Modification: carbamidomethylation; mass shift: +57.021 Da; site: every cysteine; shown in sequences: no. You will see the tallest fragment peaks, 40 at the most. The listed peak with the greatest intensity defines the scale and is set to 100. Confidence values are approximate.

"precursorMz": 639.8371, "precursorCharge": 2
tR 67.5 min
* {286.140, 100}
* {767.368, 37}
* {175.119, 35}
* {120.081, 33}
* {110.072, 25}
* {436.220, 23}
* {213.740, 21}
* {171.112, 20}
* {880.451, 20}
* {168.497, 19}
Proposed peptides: {"LGDLLAGTYAER": "90%"}
Modifications: none
Precursor mass error: -1.5 ppm
Bonds covered: 5 of 11
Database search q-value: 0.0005
Residues the ladder does not order: L1-G2, A6-E11
Identified fragments: 175.119: y_1, 767.368: y_7, 880.451: y_8, 171.112: b_2, 286.140: b_3

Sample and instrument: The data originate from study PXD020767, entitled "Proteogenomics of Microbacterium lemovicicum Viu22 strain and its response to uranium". Material from Microbacterium sp. LEw-1055 was analysed. Sample conditions: strain: Viu22. Proteins were digested with trypsin. Acquisition was done on Q Exactive HF.